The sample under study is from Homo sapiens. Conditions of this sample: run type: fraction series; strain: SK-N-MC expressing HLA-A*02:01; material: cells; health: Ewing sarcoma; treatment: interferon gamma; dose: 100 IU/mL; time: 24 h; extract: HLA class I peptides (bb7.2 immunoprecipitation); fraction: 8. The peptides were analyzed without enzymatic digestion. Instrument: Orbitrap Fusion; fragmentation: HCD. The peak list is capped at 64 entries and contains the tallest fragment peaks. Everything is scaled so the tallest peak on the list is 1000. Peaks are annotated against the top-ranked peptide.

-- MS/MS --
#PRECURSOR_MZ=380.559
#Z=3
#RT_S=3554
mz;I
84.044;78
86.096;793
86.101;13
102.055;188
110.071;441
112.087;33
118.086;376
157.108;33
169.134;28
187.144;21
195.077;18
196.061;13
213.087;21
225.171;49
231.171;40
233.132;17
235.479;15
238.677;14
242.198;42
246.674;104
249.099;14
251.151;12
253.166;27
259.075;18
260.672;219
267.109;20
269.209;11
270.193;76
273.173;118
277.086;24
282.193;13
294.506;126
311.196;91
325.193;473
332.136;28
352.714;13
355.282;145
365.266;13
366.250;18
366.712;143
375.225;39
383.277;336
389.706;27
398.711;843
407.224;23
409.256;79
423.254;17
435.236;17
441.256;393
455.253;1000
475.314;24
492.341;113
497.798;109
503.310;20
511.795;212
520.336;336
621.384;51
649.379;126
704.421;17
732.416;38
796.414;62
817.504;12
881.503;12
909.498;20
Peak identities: 118.086: y1, 231.171: y2, 270.193: b2, 383.277: b3, 520.336: b4, 260.672: b4++, 649.379: b5, 325.193: b5++, 796.414: b6, 398.711: b6++, 909.498: b7, 455.253: b7++, 511.795: b8++, 253.166: b2-NH3, 365.266: b3-H2O, 366.250: b3-NH3, 503.310: b4-NH3, 732.416: b6-CH4SO, 389.706: b6-H2O++, 242.198: a2, 355.282: a3, 492.341: a4, 621.384: a5, 881.503: a7, 249.099: int HE-H2O, 251.151: int LH, 259.075: int EM[+15.9949]-H2O, 267.109: int HE, 277.086: int EM[+15.9949], 84.044: E-H2O immonium, 86.096: L/I immonium, 102.055: E immonium, 110.071: H immonium, 112.087: R-NH3 immonium
Best candidate: RLLHEM[+15.9949]ILV - 0.99
Mods: oxidation on M6 | Molecular formula: C51H90N14O13S | Calculated monoisotopic mass: 1138.6533 Da | Protein match: Coatomer subunit beta (COPB1, P53618) | Organism: Homo sapiens | Measured neutral mass: 1138.655 Da